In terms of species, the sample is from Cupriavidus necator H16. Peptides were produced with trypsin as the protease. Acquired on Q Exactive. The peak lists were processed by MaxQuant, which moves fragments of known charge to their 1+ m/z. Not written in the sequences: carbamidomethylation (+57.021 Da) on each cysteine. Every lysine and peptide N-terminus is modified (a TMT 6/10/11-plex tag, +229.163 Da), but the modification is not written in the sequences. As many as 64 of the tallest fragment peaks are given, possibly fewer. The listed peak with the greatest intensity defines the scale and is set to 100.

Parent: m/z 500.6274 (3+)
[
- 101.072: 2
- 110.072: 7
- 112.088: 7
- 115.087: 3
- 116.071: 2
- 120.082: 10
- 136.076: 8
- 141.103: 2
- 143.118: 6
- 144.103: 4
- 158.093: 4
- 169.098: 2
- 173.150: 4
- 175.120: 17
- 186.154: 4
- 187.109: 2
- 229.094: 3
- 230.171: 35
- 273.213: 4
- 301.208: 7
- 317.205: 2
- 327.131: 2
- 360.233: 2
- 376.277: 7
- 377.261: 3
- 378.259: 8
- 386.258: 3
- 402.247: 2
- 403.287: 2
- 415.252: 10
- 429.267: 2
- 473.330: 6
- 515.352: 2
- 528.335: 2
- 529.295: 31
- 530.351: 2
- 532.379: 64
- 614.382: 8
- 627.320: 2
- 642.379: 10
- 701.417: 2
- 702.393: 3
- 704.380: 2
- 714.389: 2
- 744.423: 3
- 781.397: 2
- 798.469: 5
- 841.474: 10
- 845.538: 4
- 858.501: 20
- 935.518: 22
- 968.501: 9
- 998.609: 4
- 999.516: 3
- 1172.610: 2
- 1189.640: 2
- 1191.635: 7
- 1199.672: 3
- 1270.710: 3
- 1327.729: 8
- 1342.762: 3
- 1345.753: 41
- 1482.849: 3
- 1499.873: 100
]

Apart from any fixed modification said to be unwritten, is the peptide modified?
No, there is none to report.

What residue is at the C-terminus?
Arginine, symbol R.

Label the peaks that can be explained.
175.120: y1 +R; 532.379: y2 +K; 858.501: y6; 1199.672: y9 +NNL; 301.208: b1 +A; 415.252: b2 +N; 529.295: b3 +N; 642.379: b4 +L; 968.501: b8; 158.093: y1-NH3; 515.352: y2-NH3; 744.423: y5-NH3; 841.474: y6-NH3; 273.213: a1; 614.382: a4; 1499.873: p; 327.131: int. PGGD; 112.088: imm. R-NH3; 230.171: cleaved tag

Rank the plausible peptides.
ANNLPGGDKR (very high, 99%)

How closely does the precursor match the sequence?
The theoretical value, m/z 500.6280, yields a relative error of -1.2 ppm.